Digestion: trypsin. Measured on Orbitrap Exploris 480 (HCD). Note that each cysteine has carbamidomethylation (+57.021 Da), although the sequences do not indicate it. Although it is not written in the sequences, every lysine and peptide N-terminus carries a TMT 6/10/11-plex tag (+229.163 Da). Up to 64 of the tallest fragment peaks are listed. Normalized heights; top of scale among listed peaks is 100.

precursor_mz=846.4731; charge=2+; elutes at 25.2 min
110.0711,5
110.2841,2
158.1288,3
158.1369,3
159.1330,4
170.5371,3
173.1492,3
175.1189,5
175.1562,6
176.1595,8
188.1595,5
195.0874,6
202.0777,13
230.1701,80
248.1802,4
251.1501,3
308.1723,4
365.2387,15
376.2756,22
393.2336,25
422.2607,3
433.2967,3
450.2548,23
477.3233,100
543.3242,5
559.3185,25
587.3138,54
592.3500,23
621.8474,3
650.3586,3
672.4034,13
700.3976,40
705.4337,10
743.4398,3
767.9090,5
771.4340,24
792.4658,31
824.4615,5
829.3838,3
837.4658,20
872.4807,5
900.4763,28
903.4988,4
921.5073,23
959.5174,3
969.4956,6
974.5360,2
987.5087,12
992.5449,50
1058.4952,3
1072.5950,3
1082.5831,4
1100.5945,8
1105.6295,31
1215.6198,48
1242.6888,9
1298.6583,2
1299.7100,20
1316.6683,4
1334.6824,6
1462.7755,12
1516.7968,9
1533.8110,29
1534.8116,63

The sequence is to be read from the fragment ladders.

Taking the precursor at m/z 846.4731 with its charge of 2+, we get a neutral mass of 1690.932 Da.

We read the y series from the C-terminus, starting from water plus a proton (19.018):
y1 376.2756: +357.2578 = K(+229.16)
y2 477.3233: +101.0477 = T
y3 592.3500: +115.0267 = D
y4 705.4337: +113.0837 = L/I
y5 792.4658: +87.0321 = S
y6 921.5073: +129.0415 = E
y7 992.5449: +71.0376 = A
y8 1105.6295: +113.0846 = L/I
y9 1242.6888: +137.0593 = H
y10 1299.7100: +57.0212 = G
From the final y ion to the whole peptide (MH+): 392.23 = Y with the terminal +229.16

b series, read from the N-terminus, starting from a proton (1.007):
b1 393.2336: +392.2263 = Y with the terminal +229.16
b2 450.2548: +57.0212 = G
b3 587.3138: +137.0590 = H
b4 700.3976: +113.0838 = L/I
b5 771.4340: +71.0364 = A
b6 900.4763: +129.0423 = E
b7 987.5087: +87.0324 = S
b8 1100.5945: +113.0858 = L/I
b9 1215.6198: +115.0253 = D
b10 1316.6683: +101.0485 = T
Interval from the last b ion to the full peptide (MH+ less H2O): 357.26 = K(+229.16)

Record: peptide YGHLAESIDTK, matched; mass 1690.930 Da, calculated. The mass differences alone cannot distinguish L from I.

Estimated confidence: 0.99
Peak identities: 110.0711: Imm-H, 195.0874: GH internal, 230.1701: intact tag, 251.1501: HL internal, 308.1723: GHL internal, 365.2387: a1, 376.2756: y1, 393.2336: b1, 422.2607: a2, 450.2548: b2, 477.3233: y2, 559.3185: a3, 587.3138: b3, 592.3500: y3, 621.8474: y9^2+, 650.3586: y10^2+, 672.4034: a4, 700.3976: b4, 705.4337: y4, 743.4398: a5, 771.4340: b5, 792.4658: y5, 837.4658: precursor-18^2+, 872.4807: a6, 900.4763: b6, 903.4988: y6-18, 921.5073: y6, 959.5174: a7, 969.4956: b7-18, 974.5360: y7-18, 987.5087: b7, 992.5449: y7, 1072.5950: a8, 1082.5831: b8-18, 1100.5945: b8, 1105.6295: y8, 1215.6198: b9, 1242.6888: y9, 1298.6583: b10-18, 1299.7100: y10, 1316.6683: b10